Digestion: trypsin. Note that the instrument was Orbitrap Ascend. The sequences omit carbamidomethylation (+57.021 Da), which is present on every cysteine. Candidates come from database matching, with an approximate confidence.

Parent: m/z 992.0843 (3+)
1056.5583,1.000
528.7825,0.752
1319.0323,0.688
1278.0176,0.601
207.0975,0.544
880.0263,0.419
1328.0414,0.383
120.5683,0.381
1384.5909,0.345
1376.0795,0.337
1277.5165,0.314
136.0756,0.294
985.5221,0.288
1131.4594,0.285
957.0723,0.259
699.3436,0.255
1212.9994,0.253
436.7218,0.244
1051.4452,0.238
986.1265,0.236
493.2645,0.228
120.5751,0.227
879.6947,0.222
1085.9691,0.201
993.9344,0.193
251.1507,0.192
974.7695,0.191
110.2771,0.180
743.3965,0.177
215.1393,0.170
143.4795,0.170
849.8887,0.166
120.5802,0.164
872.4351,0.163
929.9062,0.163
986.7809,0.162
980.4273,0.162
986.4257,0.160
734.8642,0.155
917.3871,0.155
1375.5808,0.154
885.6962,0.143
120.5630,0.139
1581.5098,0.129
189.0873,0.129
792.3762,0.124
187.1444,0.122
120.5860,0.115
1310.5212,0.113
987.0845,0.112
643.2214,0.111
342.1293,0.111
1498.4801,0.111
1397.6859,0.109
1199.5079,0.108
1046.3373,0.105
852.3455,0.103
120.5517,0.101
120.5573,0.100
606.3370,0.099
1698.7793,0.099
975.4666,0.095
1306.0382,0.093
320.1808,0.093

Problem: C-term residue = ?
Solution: S = serine.

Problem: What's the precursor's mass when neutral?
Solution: Multiplying (m/z − 1.00728) by 3 gives a neutral mass of 2973.231 Da.

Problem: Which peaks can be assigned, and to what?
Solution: 136.0756 immonium Y | 187.1444 internal TL-CO | 189.0873 y2-H2O | 207.0975 y2 | 215.1393 internal TL | 251.1507 b2 | 320.1808 y3 | 342.1293 internal PED | 436.7218 b7++ | 493.2645 b8++ | 528.7825 b9++ | 606.3370 b5 | 643.2214 internal PEDADD | 699.3436 b12++ | 734.8642 b13++ | 743.3965 b6 | 792.3762 b14++ | 849.8887 b15++ | 872.4351 b7 | 929.9062 b16++ | 985.5221 b8 | 993.9344 b17++ | 1051.4452 b18++ | 1056.5583 b9 | 1131.4594 b19++ | 1212.9994 b20++ | 1277.5165 b21++ | 1278.0176 b21++ M+1 | 1319.0323 b22-H2O++ | 1328.0414 b22++ | 1375.5808 b23-H2O++ | 1376.0795 b23-NH3++ | 1384.5909 b23++ | 1397.6859 b12 | 1698.7793 b15

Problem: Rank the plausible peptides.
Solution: LHQNLHELAPEDADDCQDCYETLTS, probability 99%

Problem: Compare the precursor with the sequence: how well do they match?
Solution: Error -2.8 ppm vs. calculated m/z 992.0870.